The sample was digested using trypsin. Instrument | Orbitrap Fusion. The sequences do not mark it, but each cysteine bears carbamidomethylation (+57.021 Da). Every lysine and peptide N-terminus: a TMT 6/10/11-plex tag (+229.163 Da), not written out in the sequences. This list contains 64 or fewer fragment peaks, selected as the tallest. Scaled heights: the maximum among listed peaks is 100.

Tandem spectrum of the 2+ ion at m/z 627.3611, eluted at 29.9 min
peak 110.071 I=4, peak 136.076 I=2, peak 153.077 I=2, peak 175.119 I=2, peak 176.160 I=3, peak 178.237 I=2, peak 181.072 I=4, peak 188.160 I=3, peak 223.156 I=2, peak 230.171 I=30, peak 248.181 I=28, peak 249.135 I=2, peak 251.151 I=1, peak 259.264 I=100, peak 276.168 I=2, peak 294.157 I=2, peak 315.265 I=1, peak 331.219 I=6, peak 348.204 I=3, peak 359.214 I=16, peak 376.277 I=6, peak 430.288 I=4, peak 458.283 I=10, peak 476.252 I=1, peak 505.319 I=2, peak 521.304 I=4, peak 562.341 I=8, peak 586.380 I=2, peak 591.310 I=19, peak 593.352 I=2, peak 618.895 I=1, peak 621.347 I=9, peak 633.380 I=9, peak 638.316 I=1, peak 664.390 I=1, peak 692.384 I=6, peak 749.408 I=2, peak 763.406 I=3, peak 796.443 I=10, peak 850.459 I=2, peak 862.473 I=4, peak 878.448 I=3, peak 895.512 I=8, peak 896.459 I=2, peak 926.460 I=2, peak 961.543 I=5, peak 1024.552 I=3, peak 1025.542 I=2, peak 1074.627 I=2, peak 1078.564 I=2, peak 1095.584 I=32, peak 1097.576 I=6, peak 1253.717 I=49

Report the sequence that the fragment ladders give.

Precursor m/z 627.3611 at 2+ works out to 1252.708 Da neutral mass.

y ladder, read from the C-terminal end, beginning with water plus a proton (19.018):
y1 376.277: +357.259 = K(+229.16)
y2 505.319: +129.042 = E
y3 562.341: +57.022 = G
y4 633.380: +71.039 = A
y5 796.443: +163.063 = Y
y6 895.512: +99.069 = V
Gap from the last y ion to MH+: 358.20 = E with the terminal +229.16

b series, N-terminal residue first, counted from a proton (1.007):
b1 359.214: +358.207 = E with the terminal +229.16
b2 458.283: +99.069 = V
b3 621.347: +163.064 = Y
b4 692.384: +71.037 = A
b5 749.408: +57.024 = G
b6 878.448: +129.040 = E
The last b ion falls 357.26 short of MH+ minus water, which corresponds to K(+229.16)

matched_peptide = EVYAGEK; calculated_mass = 1252.707 Da.

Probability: 99%
Explained peaks: 136.08 imm(Y); 230.17 whole tag; 331.22 a1; 359.21 b1; 376.28 y1; 430.29 a2; 458.28 b2; 505.32 y2; 562.34 y3; 593.35 a3; 621.35 b3; 633.38 y4; 664.39 a4; 692.38 b4; 749.41 b5; 796.44 y5; 850.46 a6; 878.45 b6; 895.51 y6; 1253.72 precursor